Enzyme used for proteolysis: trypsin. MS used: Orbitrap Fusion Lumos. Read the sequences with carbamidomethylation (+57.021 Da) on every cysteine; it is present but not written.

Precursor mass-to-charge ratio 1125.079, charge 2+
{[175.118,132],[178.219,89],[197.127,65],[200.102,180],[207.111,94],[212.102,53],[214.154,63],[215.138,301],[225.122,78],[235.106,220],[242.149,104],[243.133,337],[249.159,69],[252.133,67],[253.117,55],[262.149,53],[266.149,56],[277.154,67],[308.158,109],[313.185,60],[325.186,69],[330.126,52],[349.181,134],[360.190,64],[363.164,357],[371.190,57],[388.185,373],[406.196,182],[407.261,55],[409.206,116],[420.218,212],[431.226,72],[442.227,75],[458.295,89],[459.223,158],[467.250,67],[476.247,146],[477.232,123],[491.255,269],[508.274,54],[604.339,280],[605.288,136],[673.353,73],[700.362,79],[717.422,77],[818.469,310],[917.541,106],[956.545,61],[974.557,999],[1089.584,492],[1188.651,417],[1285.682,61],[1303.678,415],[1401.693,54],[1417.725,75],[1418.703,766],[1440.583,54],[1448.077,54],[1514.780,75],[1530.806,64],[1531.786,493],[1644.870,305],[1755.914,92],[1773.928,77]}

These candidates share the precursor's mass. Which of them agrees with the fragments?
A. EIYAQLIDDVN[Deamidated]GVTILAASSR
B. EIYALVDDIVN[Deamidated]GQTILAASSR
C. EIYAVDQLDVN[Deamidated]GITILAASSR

Answer: A (EIYAQLIDDVN[Deamidated]GVTILAASSR). Matched b and y fragment ions: 20 for A, 11 for B and 11 for C.

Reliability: high
Fragment annotation: y1 +R = 175.118, y2 +S = 262.149, y3 +S = 349.181, y4 +A = 420.218, y5 +A = 491.255, y6 +L = 604.339, y7 +I = 717.422, y8 +T = 818.469, y9 +V = 917.541, y10 +G = 974.557, y11 +N[Deamidated] = 1089.584, y12 +V = 1188.651, y13 +D = 1303.678, y14 +D = 1418.703, y15 +I = 1531.786, y16 +L = 1644.870, b2 +EI = 243.133, b3 +Y = 406.196, b4 +A = 477.232, b5 +Q = 605.288, y10-18 = 956.545, y17-17 = 1755.914, b2-18 = 225.122, b3-18 = 388.185, b4-18 = 459.223, b6-18 = 700.362, a2 = 215.138, internal AQ = 200.102, internal YA-28 = 207.111, internal QL-28 = 214.154, internal YA = 235.106, internal QL = 242.149, internal IY-28 = 249.159, internal IY = 277.154, internal AQL = 313.185, internal DDV = 330.126, internal YAQ = 363.164, internal VN[Deamidated]GV = 371.190, internal IYAQ = 476.247